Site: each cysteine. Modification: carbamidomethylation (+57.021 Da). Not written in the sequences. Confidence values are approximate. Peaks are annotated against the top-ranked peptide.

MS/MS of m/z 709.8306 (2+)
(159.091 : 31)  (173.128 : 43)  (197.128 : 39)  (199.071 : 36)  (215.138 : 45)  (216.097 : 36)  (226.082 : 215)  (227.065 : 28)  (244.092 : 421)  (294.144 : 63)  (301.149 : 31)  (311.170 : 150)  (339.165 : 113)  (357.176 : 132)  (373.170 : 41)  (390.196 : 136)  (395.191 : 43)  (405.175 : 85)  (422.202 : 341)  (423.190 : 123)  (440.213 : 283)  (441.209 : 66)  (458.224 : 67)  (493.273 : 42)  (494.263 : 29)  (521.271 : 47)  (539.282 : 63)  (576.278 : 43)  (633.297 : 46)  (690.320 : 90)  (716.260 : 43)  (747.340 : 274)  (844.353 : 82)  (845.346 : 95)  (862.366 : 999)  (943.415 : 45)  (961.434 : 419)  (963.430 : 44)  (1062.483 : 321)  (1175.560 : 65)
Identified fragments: 390.20 is y3 +NEK | 576.28 is y4 +W | 633.30 is y5 +G | 690.32 is y6 +G | 747.34 is y7 +G | 862.37 is y8 +N(deam) | 961.43 is y9 +V | 1062.48 is y10 +T | 1175.56 is y11 +L | 244.09 is b2 +EN | 357.18 is b3 +L | 458.22 is b4 +T | 373.17 is y3-NH3 | 844.35 is y8-H2O | 845.35 is y8-NH3 | 943.42 is y9-H2O | 226.08 is b2-H2O | 227.07 is b2-NH3 | 339.17 is b3-H2O | 440.21 is b4-H2O | 539.28 is b5-H2O | 216.10 is a2 | 197.13 is int(LT-H2O) | 215.14 is int(LT) | 159.09 is imm. W
Putative peptide: ENLTVN(deam)GGGWNEK (0.99)
Calculated monoisotopic mass: 1417.6474 Da
Intensity explained: 78%
Bond coverage: 9 of 12

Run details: Origin (species): Homo sapiens. Fragmentation | HCD.